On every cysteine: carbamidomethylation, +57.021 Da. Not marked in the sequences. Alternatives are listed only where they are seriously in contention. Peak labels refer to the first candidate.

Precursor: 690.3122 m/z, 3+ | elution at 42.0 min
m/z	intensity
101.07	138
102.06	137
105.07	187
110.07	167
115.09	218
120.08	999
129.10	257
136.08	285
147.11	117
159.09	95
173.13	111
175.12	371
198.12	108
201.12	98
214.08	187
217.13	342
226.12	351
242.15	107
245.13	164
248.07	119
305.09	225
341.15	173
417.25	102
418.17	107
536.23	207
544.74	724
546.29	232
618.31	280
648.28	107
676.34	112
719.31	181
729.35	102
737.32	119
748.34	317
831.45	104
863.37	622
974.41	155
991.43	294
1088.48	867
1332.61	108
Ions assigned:
| m/z | ion |
|---|---|
| 101.07 | Q immonium |
| 102.06 | E immonium |
| 120.08 | F immonium |
| 175.12 | y1+ |
| 198.12 | int(PQ-CO) |
| 217.13 | int(PF-CO) |
| 226.12 | int(PQ) |
| 245.13 | int(PF) |
| 248.07 | b2+ |
| 305.09 | b3+ |
| 341.15 | int(PQD) |
| 417.25 | y3+ |
| 418.17 | b4+ |
| 536.23 | y9-NH3++ |
| 544.74 | y9++ |
| 546.29 | y4+ |
| 648.28 | b6-H2O+ |
| 719.31 | b7-H2O+ |
| 737.32 | b7+ |
| 748.34 | y6+ |
| 863.37 | y7+ |
| 974.41 | y8-NH3+ |
| 991.43 | y8+ |
| 1088.48 | y9+ |
| 1332.61 | y11+ |
Peptide: SCGLFTAPFPQDSDELER (prob. 99%)
PTMs: only the fixed ones
Theoretical neutral mass: 2067.9208 Da
Share of listed intensity explained: 75%
Bonds covered: 11 of 17
Residues the ladder does not order: S1-C2, F5-A7, P8-F9, S13-D14, L16-E17

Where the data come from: The analysed material came from Homo sapiens. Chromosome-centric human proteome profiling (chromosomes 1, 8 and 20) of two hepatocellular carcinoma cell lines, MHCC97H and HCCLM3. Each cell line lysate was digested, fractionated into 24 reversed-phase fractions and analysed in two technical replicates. Fragment ions were generated by HCD.